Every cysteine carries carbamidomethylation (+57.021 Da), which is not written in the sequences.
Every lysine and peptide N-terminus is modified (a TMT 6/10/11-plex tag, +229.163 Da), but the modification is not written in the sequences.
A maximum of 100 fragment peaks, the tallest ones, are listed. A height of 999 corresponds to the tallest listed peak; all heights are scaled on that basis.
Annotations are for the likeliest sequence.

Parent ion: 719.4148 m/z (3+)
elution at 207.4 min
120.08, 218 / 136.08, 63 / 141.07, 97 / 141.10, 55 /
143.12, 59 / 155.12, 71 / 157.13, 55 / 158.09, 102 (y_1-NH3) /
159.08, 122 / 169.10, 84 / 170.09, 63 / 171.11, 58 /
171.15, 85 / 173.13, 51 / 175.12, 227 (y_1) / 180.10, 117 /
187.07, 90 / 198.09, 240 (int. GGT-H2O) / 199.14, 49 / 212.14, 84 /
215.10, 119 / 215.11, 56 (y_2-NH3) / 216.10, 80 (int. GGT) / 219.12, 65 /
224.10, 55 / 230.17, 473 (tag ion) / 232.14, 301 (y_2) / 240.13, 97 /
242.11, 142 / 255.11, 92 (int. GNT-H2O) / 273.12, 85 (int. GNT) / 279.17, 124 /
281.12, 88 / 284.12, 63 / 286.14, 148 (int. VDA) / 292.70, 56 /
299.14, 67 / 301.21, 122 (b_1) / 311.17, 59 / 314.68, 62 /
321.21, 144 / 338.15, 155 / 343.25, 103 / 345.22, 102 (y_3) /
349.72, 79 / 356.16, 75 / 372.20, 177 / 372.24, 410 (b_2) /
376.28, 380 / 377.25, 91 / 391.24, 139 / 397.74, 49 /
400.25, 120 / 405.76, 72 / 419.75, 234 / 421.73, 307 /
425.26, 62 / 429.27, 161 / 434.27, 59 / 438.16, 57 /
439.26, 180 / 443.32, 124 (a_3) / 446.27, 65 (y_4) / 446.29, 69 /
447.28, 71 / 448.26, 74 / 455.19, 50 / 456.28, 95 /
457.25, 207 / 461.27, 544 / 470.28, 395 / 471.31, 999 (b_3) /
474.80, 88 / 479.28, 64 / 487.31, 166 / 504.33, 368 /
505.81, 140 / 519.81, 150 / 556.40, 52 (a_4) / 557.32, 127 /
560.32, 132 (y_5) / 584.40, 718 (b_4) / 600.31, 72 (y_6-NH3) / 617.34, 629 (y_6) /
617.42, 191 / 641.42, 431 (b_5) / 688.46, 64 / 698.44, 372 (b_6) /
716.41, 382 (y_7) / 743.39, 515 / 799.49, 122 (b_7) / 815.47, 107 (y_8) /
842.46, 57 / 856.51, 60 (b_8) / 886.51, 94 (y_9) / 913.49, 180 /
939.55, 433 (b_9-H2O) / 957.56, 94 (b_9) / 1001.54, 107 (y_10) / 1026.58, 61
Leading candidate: AAVIGGTGTVVDAVVGNTLGR - 99%
Mods: only the fixed ones; Matched intensity: 46%; Backbone bonds with an ion: 19 of 20; Observed mass: 2155.223 Da; Order not shown by the fragments: none

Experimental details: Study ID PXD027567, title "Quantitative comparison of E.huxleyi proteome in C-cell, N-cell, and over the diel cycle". Taxonomy: Emiliania huxleyi. The protease here was trypsin. MS2 spectra: HCD, acquired on Q Exactive HF.